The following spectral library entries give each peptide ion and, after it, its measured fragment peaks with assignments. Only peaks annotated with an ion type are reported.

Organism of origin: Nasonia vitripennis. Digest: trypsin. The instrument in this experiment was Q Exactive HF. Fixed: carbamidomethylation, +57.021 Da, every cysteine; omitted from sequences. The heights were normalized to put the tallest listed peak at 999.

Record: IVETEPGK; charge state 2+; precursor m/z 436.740
70.066   16 = P immonium
72.081   243 = V immonium
74.061   17 = T immonium
84.081   112 = K-NH3 immonium
86.097   999 = L/I immonium
102.056   38 = E immonium
129.102   187 = y1-H2O
130.087   50 = y1-NH3
147.113   102 = y1
185.165   925 = a2
201.124   20 = int. VE-CO
204.135   53 = y2
213.160   272 = b2
229.119   22 = int. VE
283.177   65 = y3-H2O
301.187   691 = y3
412.218   47 = y4-H2O
430.230   39 = y4
531.274   87 = y5
642.306   77 = y6-H2O
660.318   278 = y6
759.383   62 = y7
How sure: 0.99

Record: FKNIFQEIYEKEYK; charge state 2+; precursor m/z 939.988
129.102   999 = y1-H2O
136.076   176 = Y immonium
147.113   288 = y1
200.139   171 = int. NI-CO
228.134   215 = int. NI
276.170   546 = b2
310.176   411 = y2
390.214   373 = b3
421.208   231 = y3-H2O
439.217   151 = y3
475.301   130 = a4
503.298   295 = b4
567.313   260 = y4
650.365   104 = b5
696.357   142 = y5
802.406   178 = y12^2+
859.420   354 = y6
907.461   123 = b7
930.971   123 = p-H2O^2+
931.471   234 = p-NH3^2+
972.498   177 = y7
1020.544   103 = b8
1101.543   306 = y8
1212.577   172 = y9-NH3
1229.599   344 = y9
1312.652   119 = b10
1376.669   747 = y10
1489.753   248 = y11
1569.790   111 = b12
1603.801   385 = y12
How sure: 0.99